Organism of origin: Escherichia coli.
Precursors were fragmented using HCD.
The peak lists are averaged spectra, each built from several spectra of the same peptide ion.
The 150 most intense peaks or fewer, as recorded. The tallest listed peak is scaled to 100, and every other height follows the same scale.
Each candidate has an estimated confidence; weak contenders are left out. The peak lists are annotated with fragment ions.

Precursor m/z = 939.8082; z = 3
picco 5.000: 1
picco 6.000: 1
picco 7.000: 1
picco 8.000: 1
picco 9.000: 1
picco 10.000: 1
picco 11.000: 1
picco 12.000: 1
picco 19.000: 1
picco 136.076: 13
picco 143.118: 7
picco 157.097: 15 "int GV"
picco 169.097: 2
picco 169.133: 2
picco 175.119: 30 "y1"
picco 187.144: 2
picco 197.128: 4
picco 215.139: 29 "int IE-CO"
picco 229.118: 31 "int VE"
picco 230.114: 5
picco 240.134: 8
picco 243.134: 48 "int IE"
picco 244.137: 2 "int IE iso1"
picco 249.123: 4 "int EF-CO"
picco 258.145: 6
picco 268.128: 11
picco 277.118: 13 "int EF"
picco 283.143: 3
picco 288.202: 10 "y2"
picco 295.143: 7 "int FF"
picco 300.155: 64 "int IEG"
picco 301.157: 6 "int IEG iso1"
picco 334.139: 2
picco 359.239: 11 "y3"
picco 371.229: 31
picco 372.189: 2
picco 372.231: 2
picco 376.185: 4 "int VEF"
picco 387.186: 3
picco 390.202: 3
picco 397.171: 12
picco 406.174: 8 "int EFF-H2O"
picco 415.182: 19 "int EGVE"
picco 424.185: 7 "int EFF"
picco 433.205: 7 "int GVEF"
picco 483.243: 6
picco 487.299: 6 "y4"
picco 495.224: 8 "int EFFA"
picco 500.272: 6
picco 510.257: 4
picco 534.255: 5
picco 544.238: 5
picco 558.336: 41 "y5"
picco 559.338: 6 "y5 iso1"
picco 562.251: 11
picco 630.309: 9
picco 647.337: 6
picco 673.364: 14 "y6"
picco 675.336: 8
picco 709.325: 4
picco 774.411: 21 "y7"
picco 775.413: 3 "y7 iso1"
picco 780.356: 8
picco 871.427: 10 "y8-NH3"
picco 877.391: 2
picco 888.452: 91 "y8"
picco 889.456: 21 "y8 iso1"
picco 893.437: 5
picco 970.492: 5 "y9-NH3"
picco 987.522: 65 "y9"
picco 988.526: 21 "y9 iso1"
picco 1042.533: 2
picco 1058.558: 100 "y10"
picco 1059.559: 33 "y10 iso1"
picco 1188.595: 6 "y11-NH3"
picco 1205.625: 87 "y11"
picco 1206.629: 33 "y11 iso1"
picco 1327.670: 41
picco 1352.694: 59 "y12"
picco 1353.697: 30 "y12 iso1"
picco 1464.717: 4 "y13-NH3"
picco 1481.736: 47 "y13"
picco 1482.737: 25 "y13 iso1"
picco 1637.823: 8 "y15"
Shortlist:
  EHMVRERIEGVEFFAVNTDAQALR: firm
Mods: none
Molecular formula: C122H193N37O38S
Cleavages seen: 14 of 23
Protein's organism: Escherichia coli
Residues whose order the peaks leave open: E1-E9, G10-V11